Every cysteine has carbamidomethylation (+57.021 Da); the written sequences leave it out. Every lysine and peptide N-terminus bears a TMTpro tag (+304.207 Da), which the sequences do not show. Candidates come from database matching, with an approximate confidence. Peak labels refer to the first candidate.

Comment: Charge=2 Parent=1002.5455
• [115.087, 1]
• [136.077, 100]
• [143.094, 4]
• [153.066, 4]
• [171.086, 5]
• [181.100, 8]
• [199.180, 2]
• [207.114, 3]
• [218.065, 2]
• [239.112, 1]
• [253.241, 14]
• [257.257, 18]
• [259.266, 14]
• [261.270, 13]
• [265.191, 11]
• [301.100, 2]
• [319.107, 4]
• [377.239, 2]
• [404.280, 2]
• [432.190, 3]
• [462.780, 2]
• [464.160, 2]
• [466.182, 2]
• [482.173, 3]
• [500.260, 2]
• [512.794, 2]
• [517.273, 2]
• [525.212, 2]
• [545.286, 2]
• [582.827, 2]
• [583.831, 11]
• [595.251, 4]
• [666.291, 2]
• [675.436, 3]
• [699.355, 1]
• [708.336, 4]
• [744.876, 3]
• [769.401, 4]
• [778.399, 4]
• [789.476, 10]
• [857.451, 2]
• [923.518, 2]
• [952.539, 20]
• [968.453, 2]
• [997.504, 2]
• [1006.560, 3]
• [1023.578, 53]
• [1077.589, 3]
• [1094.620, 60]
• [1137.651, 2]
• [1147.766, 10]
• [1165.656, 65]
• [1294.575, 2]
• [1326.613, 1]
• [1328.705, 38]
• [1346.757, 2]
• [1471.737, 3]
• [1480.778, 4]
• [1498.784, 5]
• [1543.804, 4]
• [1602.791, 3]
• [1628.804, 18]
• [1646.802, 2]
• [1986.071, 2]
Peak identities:
y14+: 1543.804
b1+: 404.280
b4+: 675.436
b5+: 789.476
b6+: 952.539
b7+: 1023.578
b8+: 1094.620
b9+: 1165.656
b10+: 1328.705
b13+: 1646.802
b7-NH3+: 1006.560
b8-NH3+: 1077.589
b11-NH3+: 1471.737
b13-H2O+: 1628.804
a9+: 1137.651
internal CTG: 319.107
internal CTGL: 432.190
internal YCTG: 482.173
imm(Y): 136.077
Candidate peptides: {"VGLTNYAAAYCTGLLL": "99%"}
Mods: only the fixed ones; Chemical formula: C85[13C]7H147N19[15N]2O26S; Calculated mass: 2003.0722 Da; Explained intensity: 67%; Bond coverage: 10 of 15; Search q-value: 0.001; Neutral mass: 2003.076 Da; Peptide ends: one end was not made by the enzyme

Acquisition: The sample was obtained from Cricetulus griseus. Proteolysis was carried out with trypsin. Tandem mass spectra were obtained on timsTOF Pro.